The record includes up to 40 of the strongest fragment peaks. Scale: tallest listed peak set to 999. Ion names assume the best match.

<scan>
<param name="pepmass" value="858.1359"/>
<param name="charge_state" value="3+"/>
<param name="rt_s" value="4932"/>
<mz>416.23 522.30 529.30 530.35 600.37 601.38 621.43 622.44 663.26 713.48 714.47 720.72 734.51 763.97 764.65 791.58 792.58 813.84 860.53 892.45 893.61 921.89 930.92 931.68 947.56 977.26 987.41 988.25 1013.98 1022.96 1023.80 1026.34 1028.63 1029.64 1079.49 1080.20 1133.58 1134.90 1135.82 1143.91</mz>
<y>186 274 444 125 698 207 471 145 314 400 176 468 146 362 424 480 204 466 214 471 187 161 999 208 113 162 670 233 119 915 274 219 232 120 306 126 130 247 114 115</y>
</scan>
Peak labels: 522.30 = y4, 621.43 = y5, 734.51 = y6, 791.58 = y7, 892.45 = y8, 663.26 = y9^2, 720.72 = y10^2, 763.97 = y11^2, 813.84 = y12^2, 930.92 = y14^2, 987.41 = y15^2, 1022.96 = y16^2, 1079.49 = y17^2, 416.23 = b4, 529.30 = b5, 600.37 = b6, 713.48 = b7, 860.53 = b8, 947.56 = b9, 1133.58 = b11, 1026.34 = b17^2, 1028.63 = b10-18, 530.35 = b5+i, 601.38 = b6+i, 622.44 = y5+i, 714.47 = b7+i, 792.58 = y7+i, 893.61 = y8+i, 1029.64 = b10-18+i
Ranking:
1) [+42.0106]-ASSQLALFSVSDK[+304.2054]TGLVEFAR, probability 0.99
Molecular formula: C108[13C]7H186N29[15N]O36; Matched intensity: 82%; Bond coverage: 14 of 20; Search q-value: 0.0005; Protein match: Bifunctional purine biosynthesis protein ATIC (Atic, O35567); Observed mass: 2571.386 Da

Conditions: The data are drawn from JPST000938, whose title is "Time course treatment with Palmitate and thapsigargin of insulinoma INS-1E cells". Taxon: Rattus rattus. Digestion enzyme: trypsin. The instrument was LTQ Orbitrap Velos, and the fragmentation method was CID. Low-resolution MS/MS; allow 0.5 m/z on fragment masses.